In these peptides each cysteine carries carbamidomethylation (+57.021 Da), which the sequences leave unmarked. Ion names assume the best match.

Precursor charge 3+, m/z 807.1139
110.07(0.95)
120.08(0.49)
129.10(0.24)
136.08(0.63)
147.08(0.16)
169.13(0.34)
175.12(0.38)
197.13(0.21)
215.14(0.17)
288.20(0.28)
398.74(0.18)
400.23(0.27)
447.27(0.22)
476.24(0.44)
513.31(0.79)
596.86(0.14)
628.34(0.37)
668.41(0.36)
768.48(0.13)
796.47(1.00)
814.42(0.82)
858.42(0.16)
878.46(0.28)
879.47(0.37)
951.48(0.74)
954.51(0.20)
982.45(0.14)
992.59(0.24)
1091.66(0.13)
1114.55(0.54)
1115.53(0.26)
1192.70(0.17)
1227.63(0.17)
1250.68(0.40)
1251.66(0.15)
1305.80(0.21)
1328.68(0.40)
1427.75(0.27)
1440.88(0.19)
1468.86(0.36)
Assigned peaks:
- y1, 175.12
- y3, 400.23
- y4, 513.31
- y5, 628.34
- y6, 814.42
- y7, 951.48
- y7²⁺, 476.24
- y8, 1114.55
- y9, 1227.63
- y10, 1328.68
- y11, 1427.75
- y16²⁺, 954.51
- b6, 668.41
- b7, 796.47
- b7²⁺, 398.74
- b8²⁺, 447.27
- b9, 992.59
- b10, 1091.66
- b11, 1192.70
- b11²⁺, 596.86
- b12, 1305.80
- b13, 1468.86
- int PV-CO, 169.13
- int PV, 197.13
- int TL, 215.14
- imm H, 110.07
- imm Y, 136.08
Proposed peptides: {"LRELGVQPVVTLYHWDLPQR": "99%"}
Modified residues: none; Elemental formula: C112H175N31O29; Mass error: +1.1 ppm; Protein match: Klotho (KL, Q9UEF7); Protein positions: 180-199; Taxon: Homo sapiens; Precursor neutral mass: 2418.320 Da; Order not shown by the fragments: L1-L4, G5-V6, P18-Q19

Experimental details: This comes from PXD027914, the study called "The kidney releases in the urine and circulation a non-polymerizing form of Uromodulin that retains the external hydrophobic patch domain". The sample analysed here came from Homo sapiens. The protease used was trypsin. The peptide ions were fragmented by HCD.